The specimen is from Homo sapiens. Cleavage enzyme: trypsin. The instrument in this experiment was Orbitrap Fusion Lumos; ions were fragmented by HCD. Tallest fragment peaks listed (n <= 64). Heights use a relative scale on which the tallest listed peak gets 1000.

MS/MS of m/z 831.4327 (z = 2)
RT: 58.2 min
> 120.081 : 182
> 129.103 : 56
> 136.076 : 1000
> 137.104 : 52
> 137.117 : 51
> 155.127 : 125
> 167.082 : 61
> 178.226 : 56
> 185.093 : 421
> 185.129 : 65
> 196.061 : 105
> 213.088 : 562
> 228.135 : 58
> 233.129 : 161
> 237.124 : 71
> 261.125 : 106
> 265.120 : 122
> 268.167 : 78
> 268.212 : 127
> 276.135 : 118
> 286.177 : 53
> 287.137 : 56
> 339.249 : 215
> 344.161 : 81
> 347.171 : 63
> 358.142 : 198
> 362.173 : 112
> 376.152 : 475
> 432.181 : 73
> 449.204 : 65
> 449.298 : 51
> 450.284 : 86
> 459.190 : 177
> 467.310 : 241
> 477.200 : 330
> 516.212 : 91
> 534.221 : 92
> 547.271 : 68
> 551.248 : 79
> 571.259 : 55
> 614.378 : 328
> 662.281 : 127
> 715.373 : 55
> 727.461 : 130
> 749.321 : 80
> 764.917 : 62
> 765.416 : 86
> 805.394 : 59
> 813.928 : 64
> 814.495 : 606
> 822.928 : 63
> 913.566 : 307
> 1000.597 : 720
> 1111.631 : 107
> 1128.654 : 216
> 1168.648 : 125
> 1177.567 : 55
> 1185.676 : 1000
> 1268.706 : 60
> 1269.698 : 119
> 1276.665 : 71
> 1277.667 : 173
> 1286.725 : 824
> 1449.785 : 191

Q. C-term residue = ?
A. Lysine, K.

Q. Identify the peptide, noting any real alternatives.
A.
1. DPYTGQSVSLFQALK(+8.01)	99%

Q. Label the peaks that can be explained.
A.
y1	155.127
y2	268.212
y3	339.249
y4	467.310
y5	614.378
y6	727.461
y7	814.495
y8	913.566
y9	1000.597
y10	1128.654
y11	1185.676
y12	1286.725
y13	1449.785
b2	213.088
b3	376.152
b4	477.200
b5	534.221
b6	662.281
y1-H2O	137.117
y4-H2O	449.298
y4-NH3	450.284
y10-NH3	1111.631
y11-NH3	1168.648
y12-H2O	1268.706
y12-NH3	1269.698
y14-H2O²⁺	764.917
y14-NH3²⁺	765.416
b3-H2O	358.142
b4-H2O	459.190
b5-H2O	516.212
b11-H2O	1177.567
a2	185.093
a4	449.204
p-NH3²⁺	822.928
int AL	185.129
int PY-CO	233.129
int YT-CO	237.124
int PY	261.125
int YT	265.120
int FQ	276.135
int TGQ	287.137
int PYT-H2O	344.161
int FQA	347.171
int PYT	362.173
immonium F	120.081
immonium Y	136.076

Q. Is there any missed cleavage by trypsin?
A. No site was missed.

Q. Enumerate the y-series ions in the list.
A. y1, y2, y3, y4, y5, y6, y7, y8, y9, y10, y11, y12 and y13.

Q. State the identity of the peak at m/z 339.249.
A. That's y3 at m/z 339.249, in other words the last 3 residues (ALK), charge 1+.

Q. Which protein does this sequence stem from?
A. Plectin (PLEC, Q15149), residues 3244 to 3258.